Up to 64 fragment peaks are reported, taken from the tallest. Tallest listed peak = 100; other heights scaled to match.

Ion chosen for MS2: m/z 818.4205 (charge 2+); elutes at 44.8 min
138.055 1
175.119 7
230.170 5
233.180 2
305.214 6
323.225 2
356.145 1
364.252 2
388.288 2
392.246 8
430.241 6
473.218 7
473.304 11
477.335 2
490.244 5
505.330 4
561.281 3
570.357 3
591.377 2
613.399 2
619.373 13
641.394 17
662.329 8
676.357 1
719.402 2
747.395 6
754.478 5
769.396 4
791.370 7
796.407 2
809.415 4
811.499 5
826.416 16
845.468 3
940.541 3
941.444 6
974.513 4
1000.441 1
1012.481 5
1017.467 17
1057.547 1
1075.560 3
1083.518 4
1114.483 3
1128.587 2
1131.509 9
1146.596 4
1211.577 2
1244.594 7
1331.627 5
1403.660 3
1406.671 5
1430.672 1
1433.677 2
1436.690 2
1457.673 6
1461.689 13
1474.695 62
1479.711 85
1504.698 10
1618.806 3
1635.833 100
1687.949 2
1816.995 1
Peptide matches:
1. (tmtpro)-SINPEETAPSMR (0.99)
Modified residues: a TMTpro tag on the N-terminus | Chemical formula: C62[13C]7H115N17[15N]2O24S | Calculated mass: 1634.8259 Da | Precursor mass error: +0.4 ppm | Matched intensity: 43% | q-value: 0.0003 | Observed mass: 1634.826 Da | Order taken from the database: P4-E5, P9-M11
Assignments: 175.119 y1, 490.244 y4, 561.281 y5, 662.329 y6, 791.370 y7, 1017.467 y9, 1131.509 y10, 1244.594 y11, 392.246 b1, 505.330 b2, 619.373 b3, 845.468 b5, 974.513 b6, 1075.560 b7, 1146.596 b8, 473.218 y4-NH3, 1000.441 y9-NH3, 1114.483 y10-NH3, 1057.547 b7-H2O, 1128.587 b8-H2O, 364.252 a1, 477.335 a2, 591.377 a3, 809.415 precursor-H2O^2, 1635.833 precursor, 356.145 internal-PEE, 305.214 cleaved tag

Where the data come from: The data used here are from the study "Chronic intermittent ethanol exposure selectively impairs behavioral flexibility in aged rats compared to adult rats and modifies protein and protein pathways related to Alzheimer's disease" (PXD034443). The sample derives from Rattus norvegicus. Conditions of this sample: material: hippocampus; time: young adult (8 weeks old at start); tmt mix: ethanol gavage and water gavage rats; fraction: 15. The digestion used trypsin. Spectrometer: Q Exactive HF.